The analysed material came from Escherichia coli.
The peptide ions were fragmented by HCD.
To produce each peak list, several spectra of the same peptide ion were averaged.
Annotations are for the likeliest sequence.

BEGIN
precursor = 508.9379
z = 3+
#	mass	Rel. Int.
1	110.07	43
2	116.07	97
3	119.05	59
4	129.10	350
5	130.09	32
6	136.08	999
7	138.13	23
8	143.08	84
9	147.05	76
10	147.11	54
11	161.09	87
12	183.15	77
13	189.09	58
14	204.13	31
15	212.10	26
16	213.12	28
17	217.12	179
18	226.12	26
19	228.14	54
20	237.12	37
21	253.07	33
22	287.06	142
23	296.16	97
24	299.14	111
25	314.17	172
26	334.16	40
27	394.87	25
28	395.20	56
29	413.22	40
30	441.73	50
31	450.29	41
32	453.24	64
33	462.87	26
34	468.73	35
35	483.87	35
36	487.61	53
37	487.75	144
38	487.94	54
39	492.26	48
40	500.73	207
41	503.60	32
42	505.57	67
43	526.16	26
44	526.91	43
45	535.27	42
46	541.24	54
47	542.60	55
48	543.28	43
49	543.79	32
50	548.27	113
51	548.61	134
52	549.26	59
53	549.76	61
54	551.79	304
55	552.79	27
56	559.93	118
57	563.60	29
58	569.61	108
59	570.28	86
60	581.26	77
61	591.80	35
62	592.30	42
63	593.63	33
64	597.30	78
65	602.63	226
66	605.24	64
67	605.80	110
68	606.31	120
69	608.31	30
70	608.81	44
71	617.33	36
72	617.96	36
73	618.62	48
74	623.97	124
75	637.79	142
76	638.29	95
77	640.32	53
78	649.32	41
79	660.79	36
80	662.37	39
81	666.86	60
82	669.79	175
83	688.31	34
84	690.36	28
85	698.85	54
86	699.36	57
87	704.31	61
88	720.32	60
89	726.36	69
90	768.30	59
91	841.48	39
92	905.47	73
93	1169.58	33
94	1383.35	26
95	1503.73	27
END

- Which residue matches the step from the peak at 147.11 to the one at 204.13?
  Gap: 57.02 | Match: glycine (G) | Residue mass: 57.02

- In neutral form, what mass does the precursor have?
  1523.792 Da. Working: subtract the proton mass 1.00728 from the m/z, then multiply by 3.

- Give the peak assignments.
  y1 147.11 | y2 204.13 | y8 905.47 | y8++ 453.24 | y10 1169.58 | y11++ 649.32 | y12++ 698.85 | y1-H2O 129.10 | y1-NH3 130.09 | y8-CH4SO 841.48 | y11-CH4SO++ 617.33 | y11-H2O++ 640.32 | y12-CH4SO++ 666.86 | parent-CH4SO+++ 487.61 | internal-RFPM[Oxidation] 548.27 | imm. Y 136.08 | parent-CH4SO+++ iso1 487.94 | y12++ iso1 699.36

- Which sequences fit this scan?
  KVQTYPGRFPM[Oxidation]GK
Confidence: 99%

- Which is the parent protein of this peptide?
  Glycerophosphodiester phosphodiesterase, periplasmic (glpQ, P09394), residues 128 to 140.

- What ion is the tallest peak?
  That's imm. Y at m/z 136.08, in other words the immonium ion of tyrosine.